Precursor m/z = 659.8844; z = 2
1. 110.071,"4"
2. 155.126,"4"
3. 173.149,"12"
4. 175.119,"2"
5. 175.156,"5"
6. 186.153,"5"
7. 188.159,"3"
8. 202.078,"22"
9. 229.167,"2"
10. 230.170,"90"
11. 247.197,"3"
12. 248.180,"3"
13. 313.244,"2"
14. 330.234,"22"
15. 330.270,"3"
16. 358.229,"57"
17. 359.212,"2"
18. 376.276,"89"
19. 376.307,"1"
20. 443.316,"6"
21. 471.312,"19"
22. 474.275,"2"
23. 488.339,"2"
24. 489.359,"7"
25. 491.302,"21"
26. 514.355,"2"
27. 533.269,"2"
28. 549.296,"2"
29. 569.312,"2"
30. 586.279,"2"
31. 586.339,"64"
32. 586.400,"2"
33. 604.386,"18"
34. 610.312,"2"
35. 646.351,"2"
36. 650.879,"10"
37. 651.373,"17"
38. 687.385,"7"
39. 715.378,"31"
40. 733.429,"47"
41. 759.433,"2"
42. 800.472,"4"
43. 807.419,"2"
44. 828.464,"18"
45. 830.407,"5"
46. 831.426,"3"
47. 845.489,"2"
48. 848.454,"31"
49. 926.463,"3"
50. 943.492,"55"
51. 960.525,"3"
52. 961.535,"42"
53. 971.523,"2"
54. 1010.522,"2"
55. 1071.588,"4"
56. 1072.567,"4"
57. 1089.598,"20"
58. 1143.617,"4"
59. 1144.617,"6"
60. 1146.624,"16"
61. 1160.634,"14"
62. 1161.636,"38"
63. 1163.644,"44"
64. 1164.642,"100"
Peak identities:
m/z 376.276: y1
m/z 489.359: y2
m/z 604.386: y3
m/z 733.429: y4
m/z 848.454: y5
m/z 961.535: y6
m/z 358.229: b1
m/z 471.312: b2
m/z 586.339: b3
m/z 715.378: b4
m/z 830.407: b5
m/z 943.492: b6
m/z 831.426: y5-NH3
m/z 569.312: b3-NH3
m/z 926.463: b6-NH3
m/z 330.234: a1
m/z 443.316: a2
m/z 687.385: a4
m/z 650.879: parent-H2O++
m/z 651.373: parent-NH3++
m/z 230.170: cleaved tag
Best candidate: [TMT6plex]-QLDEDIK[TMT6plex] (98%)
PTMs: a TMT 6/10/11-plex tag on the N-terminus and a TMT 6/10/11-plex tag on K7
Formula: C52[13C]8H101N11[15N]2O19
Error: -0.2 ppm
Explained intensity: 61%
Cleavages seen: 6 of 6
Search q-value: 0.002
Neutral mass: 1317.754 Da
Order taken from the database: none

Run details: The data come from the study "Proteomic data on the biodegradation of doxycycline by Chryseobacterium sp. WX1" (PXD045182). The analysed material came from Chryseobacterium sp. P567. The sample: strain: WX1; material: cells; time: 24 h; medium: doxycycline degradation medium. The protein sample was treated with trypsin for digestion. Instrument: Orbitrap Exploris 480; fragmentation: HCD.